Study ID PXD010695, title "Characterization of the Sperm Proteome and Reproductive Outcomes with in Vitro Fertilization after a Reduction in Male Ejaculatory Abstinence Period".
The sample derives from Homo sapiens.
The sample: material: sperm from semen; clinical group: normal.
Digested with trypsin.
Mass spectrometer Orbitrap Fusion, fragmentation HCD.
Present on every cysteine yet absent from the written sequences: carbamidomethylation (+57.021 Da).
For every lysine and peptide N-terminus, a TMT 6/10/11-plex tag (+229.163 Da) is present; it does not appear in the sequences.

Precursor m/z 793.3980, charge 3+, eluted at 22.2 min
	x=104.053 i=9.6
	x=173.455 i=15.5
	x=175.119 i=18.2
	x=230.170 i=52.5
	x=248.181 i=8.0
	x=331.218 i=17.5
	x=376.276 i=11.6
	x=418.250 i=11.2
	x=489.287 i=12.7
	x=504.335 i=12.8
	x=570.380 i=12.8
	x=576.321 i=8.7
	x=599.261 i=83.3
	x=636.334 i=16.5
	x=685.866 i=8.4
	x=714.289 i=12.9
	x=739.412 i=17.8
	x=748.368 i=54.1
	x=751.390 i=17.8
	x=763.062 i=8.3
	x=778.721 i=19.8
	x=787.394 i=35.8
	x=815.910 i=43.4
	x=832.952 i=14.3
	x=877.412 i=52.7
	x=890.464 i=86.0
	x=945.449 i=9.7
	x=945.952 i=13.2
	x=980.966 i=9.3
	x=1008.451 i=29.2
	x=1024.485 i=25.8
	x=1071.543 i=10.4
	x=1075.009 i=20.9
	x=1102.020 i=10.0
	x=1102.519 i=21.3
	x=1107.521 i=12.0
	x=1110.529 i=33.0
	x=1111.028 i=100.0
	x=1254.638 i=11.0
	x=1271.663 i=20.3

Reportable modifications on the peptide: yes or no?
No modifications to list.

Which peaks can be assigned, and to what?
890.464 [b13++]; 599.261 [y4]; 748.368 [b6]; 877.412 [b7]; 230.170 [intact tag]; 815.910 [y11++]; 787.394 [precursor-H2O+++]; 1008.451 [b8]; 1024.485 [y16++]; 1271.663 [y8]; 175.119 [y1]; 751.390 [y10++]; 331.218 [b1]; 636.334 [y8++]; 832.952 [b12++]; 945.952 [y14++ isotope]; 714.289 [y5]; 489.287 [b3]; 1107.521 [b9]; 418.250 [b2]; 1254.638 [y8-NH3]; 1071.543 [y6]; 945.449 [y14++]; 104.053 [imm. M]; 980.966 [y15++]; 576.321 [b4]; 685.866 [y9++]

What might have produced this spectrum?
TSASGDEMVSLKDYCTR [0.99]

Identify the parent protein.
Heat shock protein HSP 90-alpha (HSP90AA1, P07900), residues 467 to 483.

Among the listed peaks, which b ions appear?
b1, b2, b3, b4, b6, b7, b8, b9, b12 and b13.